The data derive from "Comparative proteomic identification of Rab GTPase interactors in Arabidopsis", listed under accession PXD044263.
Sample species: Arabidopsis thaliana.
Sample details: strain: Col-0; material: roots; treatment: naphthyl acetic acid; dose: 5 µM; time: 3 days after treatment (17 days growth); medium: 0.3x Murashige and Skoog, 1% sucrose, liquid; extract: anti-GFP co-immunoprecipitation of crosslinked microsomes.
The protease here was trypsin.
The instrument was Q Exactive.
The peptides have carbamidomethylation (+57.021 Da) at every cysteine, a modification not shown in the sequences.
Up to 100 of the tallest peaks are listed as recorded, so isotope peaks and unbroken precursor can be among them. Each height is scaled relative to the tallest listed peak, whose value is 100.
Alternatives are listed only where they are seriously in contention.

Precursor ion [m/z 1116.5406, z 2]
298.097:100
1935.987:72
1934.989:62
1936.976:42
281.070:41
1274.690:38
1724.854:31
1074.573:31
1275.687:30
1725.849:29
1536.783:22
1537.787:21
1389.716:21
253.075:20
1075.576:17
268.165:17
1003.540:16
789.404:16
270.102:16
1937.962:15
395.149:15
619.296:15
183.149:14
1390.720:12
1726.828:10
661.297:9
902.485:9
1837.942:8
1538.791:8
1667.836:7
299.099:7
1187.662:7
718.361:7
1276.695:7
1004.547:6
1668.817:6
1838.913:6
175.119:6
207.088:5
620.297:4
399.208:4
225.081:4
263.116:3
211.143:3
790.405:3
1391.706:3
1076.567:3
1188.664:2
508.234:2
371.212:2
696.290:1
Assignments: 175.119: y(1)+; 619.296: y(5)+; 718.361: y(6)+; 789.404: y(7)+; 902.485: y(8)+; 1003.540: y(9)+; 1074.573: y(10)+; 1187.662: y(11)+; 1274.690: y(12)+; 1389.716: y(13)+; 1536.783: y(14)+; 1667.836: y(15)+; 1724.854: y(16)+; 1837.942: y(17)+; 1934.989: y(18)+; 298.097: b(2)+; 395.149: b(3)+; 508.234: b(4)+; 696.290: b(6)+; 270.102: a(2)+; 183.149: PL-CO internal; 211.143: PL internal; 268.165: PLG internal; 399.208: PLGM internal; 661.297: PLGMFD internal; 299.099: b(2)+ M+1; 620.297: y(5)+ M+1; 790.405: y(7)+ M+1; 1004.547: y(9)+ M+1; 1075.576: y(10)+ M+1; 1188.664: y(11)+ M+1; 1275.687: y(12)+ M+1; 1276.695: y(12)+ M+2; 1390.720: y(13)+ M+1; 1537.787: y(14)+ M+1; 1538.791: y(14)+ M+2; 1725.849: y(16)+ M+1; 1935.987: y(18)+ M+1; 1936.976: y(18)+ M+2
Peptide candidates: {"CHPLGMFDSIATLAVAQNMR": "very strong, 99%"}
Precursor mass error: +0.8 ppm; Intensity explained: 86%; Cleavages seen: 15 of 19; Measured neutral mass: 2231.067 Da; Residues the ladder does not order: C1-H2, A16-M19